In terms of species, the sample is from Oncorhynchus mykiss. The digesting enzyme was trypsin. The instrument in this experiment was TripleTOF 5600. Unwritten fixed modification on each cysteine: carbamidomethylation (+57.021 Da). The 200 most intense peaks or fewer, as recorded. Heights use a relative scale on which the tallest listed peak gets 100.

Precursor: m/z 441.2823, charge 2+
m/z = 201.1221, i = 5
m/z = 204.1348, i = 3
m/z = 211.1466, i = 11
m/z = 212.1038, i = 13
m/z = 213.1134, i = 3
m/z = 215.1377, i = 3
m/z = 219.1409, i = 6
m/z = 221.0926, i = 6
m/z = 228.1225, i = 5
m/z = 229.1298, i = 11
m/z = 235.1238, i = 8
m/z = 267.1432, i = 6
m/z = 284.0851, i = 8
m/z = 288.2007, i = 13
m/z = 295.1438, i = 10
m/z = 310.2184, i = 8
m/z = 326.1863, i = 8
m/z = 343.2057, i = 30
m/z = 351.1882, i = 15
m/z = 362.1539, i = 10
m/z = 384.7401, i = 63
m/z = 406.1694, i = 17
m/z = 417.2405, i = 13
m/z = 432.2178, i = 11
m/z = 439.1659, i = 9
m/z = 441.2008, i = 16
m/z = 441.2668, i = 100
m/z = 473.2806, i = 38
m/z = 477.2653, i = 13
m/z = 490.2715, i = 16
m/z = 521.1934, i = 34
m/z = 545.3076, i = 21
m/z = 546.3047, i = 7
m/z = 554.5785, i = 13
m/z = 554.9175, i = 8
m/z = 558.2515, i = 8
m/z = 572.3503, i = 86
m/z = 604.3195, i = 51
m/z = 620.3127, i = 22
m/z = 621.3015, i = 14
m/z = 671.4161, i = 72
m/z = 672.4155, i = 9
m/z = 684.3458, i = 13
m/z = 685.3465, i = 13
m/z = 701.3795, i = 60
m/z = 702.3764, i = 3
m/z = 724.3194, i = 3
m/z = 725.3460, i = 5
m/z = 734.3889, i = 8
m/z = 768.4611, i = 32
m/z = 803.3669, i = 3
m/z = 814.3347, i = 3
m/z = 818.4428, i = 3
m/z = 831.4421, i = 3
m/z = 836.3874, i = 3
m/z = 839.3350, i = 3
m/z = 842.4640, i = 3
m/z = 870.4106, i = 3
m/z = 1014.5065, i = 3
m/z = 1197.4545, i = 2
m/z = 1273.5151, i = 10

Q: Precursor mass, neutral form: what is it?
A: Mass (neutral) 880.550 Da, computed as (m/z − 1.00728) × 2.

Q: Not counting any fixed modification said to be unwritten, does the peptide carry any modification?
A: No.

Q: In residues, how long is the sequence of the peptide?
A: The peptide has 8 residues.

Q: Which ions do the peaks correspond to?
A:
211.1466  b2
229.1298  y2-NH3
310.2184  b3
384.7401  y7 2+
473.2806  y4
572.3503  y5
671.4161  y6
672.4155  y6 isotope
768.4611  y7

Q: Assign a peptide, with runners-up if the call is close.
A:
#1 LPVVLNAR - high, 95%